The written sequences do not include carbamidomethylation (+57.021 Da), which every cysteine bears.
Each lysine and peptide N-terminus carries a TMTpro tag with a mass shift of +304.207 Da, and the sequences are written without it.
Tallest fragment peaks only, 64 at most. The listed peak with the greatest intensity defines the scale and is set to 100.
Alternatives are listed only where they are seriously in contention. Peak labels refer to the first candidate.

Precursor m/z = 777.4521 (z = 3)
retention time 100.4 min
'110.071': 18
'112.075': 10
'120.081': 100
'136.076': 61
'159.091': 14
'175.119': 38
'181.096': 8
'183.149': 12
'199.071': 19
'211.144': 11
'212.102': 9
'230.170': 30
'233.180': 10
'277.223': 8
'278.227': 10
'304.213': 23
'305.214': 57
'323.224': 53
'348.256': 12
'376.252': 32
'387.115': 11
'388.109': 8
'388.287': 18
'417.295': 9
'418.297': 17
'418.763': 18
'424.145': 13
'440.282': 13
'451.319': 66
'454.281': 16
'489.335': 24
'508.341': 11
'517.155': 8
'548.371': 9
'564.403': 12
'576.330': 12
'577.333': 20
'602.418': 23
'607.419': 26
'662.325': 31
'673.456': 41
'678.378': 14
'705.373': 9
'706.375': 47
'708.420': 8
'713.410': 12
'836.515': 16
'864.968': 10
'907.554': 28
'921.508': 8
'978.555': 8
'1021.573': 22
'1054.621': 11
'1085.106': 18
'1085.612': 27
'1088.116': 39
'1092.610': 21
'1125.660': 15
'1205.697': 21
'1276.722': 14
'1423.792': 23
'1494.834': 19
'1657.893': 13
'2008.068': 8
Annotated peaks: y1 = 175.119, y2 = 607.419, y2++ = 304.213, y6 = 1021.573, y7 = 1092.610, y8 = 1205.697, y9 = 1276.722, y10 = 1423.792, y11 = 1494.834, y12 = 1657.893, y13++ = 864.968, y14++ = 921.508, b1 = 376.252, b2 = 489.335, b3 = 602.418, b4 = 673.456, b5 = 836.515, b6 = 907.554, b7 = 1054.621, b8 = 1125.660, a1 = 348.256, imm F = 120.081, imm Y = 136.076, intact tag = 305.214
Leading candidate: ALLAYAFALAGNQDKR
Posterior probability: 0.99
Runners-up: -
Chemical formula: C94[13C]14H174N24[15N]4O28 | Mass error: -2.5 ppm | Share of listed intensity explained: 49% | Protein match: Alpha-2-macroglobulin (A2M, P01023) | Protein's organism: Homo sapiens | Neutral mass: 2329.334 Da

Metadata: Sample species: Homo sapiens. The digest was prepared with trypsin. Fragmentation: HCD; instrument: Orbitrap Exploris 480.